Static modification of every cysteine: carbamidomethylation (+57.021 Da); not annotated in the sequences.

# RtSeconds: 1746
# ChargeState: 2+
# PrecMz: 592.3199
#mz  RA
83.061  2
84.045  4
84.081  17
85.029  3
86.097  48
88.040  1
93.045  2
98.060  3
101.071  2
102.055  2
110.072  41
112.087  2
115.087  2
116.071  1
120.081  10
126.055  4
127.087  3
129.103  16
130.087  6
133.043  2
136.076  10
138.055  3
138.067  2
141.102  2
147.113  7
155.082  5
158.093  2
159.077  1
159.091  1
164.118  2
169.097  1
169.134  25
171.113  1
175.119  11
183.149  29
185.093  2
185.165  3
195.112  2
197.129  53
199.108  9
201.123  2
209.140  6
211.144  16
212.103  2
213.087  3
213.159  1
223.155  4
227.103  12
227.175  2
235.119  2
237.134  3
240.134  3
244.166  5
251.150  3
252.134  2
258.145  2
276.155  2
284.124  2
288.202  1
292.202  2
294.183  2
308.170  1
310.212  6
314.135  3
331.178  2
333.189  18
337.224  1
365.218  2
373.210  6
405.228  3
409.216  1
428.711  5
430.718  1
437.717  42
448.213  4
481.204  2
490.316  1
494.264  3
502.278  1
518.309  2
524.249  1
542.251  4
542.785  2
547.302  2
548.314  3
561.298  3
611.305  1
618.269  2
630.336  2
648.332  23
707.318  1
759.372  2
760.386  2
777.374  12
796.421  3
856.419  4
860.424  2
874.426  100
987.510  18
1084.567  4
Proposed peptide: VPLPESLDASR
Chance of being right: 99%
Alternatives: nothing close
PTMs: none
Theoretical neutral mass: 1182.6245 Da
Share of listed intensity explained: 65%
Protein: Acyl-CoA thioesterase II (M513_01163, A0A085NN45)
Location: 139-149
Protein's organism: Trichuris suis
Neutral mass: 1182.625 Da
Order taken from the database: A9-S10
Identified fragments: 874.426: y8 | 197.129: b2 | 86.097: imm(L/I) | 437.717: y8^2+ | 183.149: PL-CO internal | 169.134: a2 | 648.332: y6 | 987.510: y9 | 333.189: y3 | 211.144: PL internal | 227.103: PE internal | 777.374: y7 | 175.119: y1 | 199.108: PE-CO internal | 310.212: b3 | 428.711: y8-H2O^2+ | 84.045: imm(E-H2O) | 1084.567: y10 | 448.213: y4 | 856.419: y8-H2O | 494.264: y9^2+ | 314.135: PES internal | 561.298: y5 | 542.785: y10^2+ | 102.055: imm(E) | 158.093: y1-NH3 | 201.123: SL internal | 292.202: b3-H2O | 112.087: imm(R-NH3) | 88.040: imm(D) | 159.077: AS internal

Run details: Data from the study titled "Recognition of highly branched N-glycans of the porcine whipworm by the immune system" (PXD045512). Organism: Trichuris suis. The digesting enzyme was trypsin. Measurements were performed with Q Exactive as the instrument.